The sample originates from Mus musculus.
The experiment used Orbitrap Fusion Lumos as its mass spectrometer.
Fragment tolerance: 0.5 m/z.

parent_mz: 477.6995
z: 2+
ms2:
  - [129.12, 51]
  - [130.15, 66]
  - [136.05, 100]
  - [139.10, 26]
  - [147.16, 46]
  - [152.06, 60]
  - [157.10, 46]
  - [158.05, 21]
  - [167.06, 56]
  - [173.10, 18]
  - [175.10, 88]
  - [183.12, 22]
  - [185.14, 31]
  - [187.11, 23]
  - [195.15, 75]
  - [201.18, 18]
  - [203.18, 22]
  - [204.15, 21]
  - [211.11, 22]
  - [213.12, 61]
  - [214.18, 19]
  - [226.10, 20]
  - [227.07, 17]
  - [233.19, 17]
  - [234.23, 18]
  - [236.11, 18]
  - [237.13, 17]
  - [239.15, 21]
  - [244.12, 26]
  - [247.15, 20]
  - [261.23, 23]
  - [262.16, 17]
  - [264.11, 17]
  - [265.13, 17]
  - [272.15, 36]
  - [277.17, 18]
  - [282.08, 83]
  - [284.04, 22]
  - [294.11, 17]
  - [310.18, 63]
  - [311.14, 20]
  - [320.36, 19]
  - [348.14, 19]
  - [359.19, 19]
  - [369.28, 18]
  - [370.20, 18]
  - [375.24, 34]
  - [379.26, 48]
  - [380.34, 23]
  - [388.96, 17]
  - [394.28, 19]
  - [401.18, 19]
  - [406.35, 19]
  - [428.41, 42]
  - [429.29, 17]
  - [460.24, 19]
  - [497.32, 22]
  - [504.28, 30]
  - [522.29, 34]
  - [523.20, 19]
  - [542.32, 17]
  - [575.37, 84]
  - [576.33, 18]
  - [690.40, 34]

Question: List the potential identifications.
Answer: S[+79.9663]PDAELSR (very high, 99%)

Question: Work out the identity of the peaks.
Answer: 157.10 [y1-H2O], 167.06 [b2-H3PO4], 175.10 [y1], 262.16 [y2], 265.13 [b2], 282.08 [b3-H3PO4], 375.24 [y3], 394.28 [y7++], 428.41 [prec-H3PO4++], 504.28 [y4], 575.37 [y5], 576.33 [y5 isotope], 690.40 [y6]

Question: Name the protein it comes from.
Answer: D-aspartate oxidase (Ddo, Q922Z0), residues 245 to 252.

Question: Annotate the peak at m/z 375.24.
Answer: m/z 375.24 is labelled y3, which refers to the last 3 residues (LSR), charge 1+.

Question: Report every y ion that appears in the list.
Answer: y1, y2, y3, y4, y5, y6 and y7.